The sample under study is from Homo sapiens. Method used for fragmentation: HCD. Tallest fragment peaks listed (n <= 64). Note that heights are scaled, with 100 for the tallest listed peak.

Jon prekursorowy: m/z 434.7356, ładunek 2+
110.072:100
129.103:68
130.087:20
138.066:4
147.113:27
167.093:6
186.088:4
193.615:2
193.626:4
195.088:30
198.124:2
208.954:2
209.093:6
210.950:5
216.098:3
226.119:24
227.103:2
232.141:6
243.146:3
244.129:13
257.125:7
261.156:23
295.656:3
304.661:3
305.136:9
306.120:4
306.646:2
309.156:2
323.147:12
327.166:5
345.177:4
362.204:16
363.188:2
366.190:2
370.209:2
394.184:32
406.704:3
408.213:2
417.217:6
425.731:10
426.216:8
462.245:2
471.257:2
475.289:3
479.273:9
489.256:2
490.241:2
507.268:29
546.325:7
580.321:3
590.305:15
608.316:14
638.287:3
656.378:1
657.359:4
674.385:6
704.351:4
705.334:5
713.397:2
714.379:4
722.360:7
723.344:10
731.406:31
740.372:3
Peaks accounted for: y1 147.113 | y2 261.156 | y3 362.204 | y4 475.289 | y5 546.325 | y6 674.385 | y7 731.406 | b2 195.088 | b3 323.147 | b4 394.184 | b5 507.268 | b6 608.316 | b6++ 304.661 | b7 722.360 | y1-H2O 129.103 | y1-NH3 130.087 | y2-H2O 243.146 | y2-NH3 244.129 | y3-NH3 345.177 | y6-H2O 656.378 | y6-NH3 657.359 | y7-H2O 713.397 | y7-NH3 714.379 | b3-H2O 305.136 | b3-NH3 306.120 | b5-H2O 489.256 | b5-NH3 490.241 | b6-H2O 590.305 | b6-H2O++ 295.656 | b7-H2O 704.351 | b7-NH3 705.334 | a2 167.093 | a4 366.190 | a5 479.273 | a6 580.321 | precursor-H2O++ 425.731 | internal-GQ 186.088 | internal-TN 216.098 | internal-GQA 257.125 | internal-GQAL 370.209 | Imm-H 110.072
Best candidate: HGQALTNK
Conf.: 0.99
Also possible: -
Mods: none
Molecular formula: C36H61N13O12
Calculated mass: 867.4563 Da
Precursor error: +0.4 ppm
Matched intensity: 84%
Protein: Ceruloplasmin (CP, P00450)
Location: 300-307
Neutral mass: 867.457 Da
Residues whose order the peaks leave open: none